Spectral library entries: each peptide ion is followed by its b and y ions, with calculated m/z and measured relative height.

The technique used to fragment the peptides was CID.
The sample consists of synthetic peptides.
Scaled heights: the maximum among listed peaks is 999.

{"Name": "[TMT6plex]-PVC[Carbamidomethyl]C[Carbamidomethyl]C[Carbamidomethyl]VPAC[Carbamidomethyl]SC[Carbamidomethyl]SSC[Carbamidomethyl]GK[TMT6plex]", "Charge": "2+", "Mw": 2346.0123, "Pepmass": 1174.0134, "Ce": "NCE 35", "peak_list": [[376.276, 30, "y1"], [426.291, 50, "b2"], [433.297, 30, "y2"], [586.322, 40, "b3"], [593.328, 40, "y3"], [671.791, 30, "y10 2+"], [680.360, 50, "y4"], [721.325, 20, "y11 2+"], [746.353, 60, "b4"], [767.392, 70, "y5"], [801.341, 20, "y12 2+"], [906.383, 270, "b5"], [927.423, 60, "y6"], [961.371, 10, "y14 2+"], [1005.452, 460, "b6"], [1010.906, 10, "y15 2+"], [1014.455, 150, "y7"], [1102.505, 40, "b7"], [1245.522, 40, "y9"], [1333.572, 60, "b9"], [1342.575, 999, "y10"], [1420.604, 30, "b10"], [1441.644, 90, "y11"], [1580.635, 30, "b11"], [1601.674, 50, "y12"], [1667.667, 20, "b12"], [1754.699, 20, "b13"], [1761.705, 60, "y13"], [1914.730, 30, "b14"], [1921.735, 90, "y14"], [1971.751, 20, "b15"]]}

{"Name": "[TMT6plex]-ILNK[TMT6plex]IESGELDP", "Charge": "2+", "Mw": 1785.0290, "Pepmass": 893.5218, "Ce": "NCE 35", "peak_list": [[343.254, 500, "b1"], [456.338, 250, "b2"], [585.387, 999, "b6 2+"], [628.903, 500, "b7 2+"], [657.413, 749, "b8 2+"], [746.320, 500, "y7"], [835.990, 250, "b11 2+"], [1330.705, 250, "y10"], [1443.789, 250, "y11"]]}

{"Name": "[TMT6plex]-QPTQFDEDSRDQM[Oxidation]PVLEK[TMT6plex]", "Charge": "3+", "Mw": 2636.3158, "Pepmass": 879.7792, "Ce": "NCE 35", "peak_list": [[358.229, 307, "b1"], [376.276, 154, "y1"], [618.402, 77, "y3"], [717.471, 77, "y4"], [724.392, 999, "y10 2+"], [774.860, 384, "b11 2+"], [781.906, 77, "y11 2+"], [814.524, 538, "y5"], [831.456, 77, "b5"], [838.889, 77, "b12 2+"], [846.427, 384, "y12 2+"], [946.483, 307, "b6"], [1075.526, 77, "b7"], [1131.531, 230, "b17 2+"], [1140.554, 615, "y17 2+"], [1190.553, 768, "b8"]]}

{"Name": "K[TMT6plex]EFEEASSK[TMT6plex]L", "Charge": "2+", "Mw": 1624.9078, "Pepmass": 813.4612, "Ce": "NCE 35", "peak_list": [[367.734, 20, "y5 2+"], [482.253, 20, "b6 2+"], [487.308, 220, "b2"], [489.360, 80, "y2"], [496.777, 20, "y7 2+"], [525.769, 20, "b7 2+"], [569.285, 60, "b8 2+"], [570.311, 20, "y8 2+"], [576.392, 130, "y3"], [634.376, 100, "b3"], [663.424, 170, "y4"], [734.461, 889, "y5"], [747.914, 999, "b9 2+"], [763.419, 300, "b4"], [863.504, 240, "y6"], [892.461, 270, "b5"], [963.498, 140, "b6"], [992.546, 120, "y7"], [1050.531, 90, "b7"], [1137.562, 60, "b8"], [1139.615, 320, "y8"], [1268.657, 20, "y9"]]}

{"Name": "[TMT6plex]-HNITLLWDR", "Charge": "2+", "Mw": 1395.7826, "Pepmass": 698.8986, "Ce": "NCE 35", "peak_list": [[290.146, 30, "y2"], [348.206, 30, "b4 2+"], [367.229, 330, "b1"], [404.748, 90, "b5 2+"], [458.766, 160, "y7 2+"], [461.290, 70, "b6 2+"], [476.225, 140, "y3"], [481.272, 330, "b2"], [515.788, 10, "y8 2+"], [554.329, 40, "b7 2+"], [589.309, 220, "y4"], [594.356, 350, "b3"], [611.843, 80, "b8 2+"], [702.393, 20, "y5"], [803.441, 380, "y6"], [808.488, 470, "b5"], [916.525, 340, "y7"], [921.572, 759, "b6"], [1030.568, 829, "y8"], [1107.651, 140, "b7"], [1222.678, 999, "b8"]]}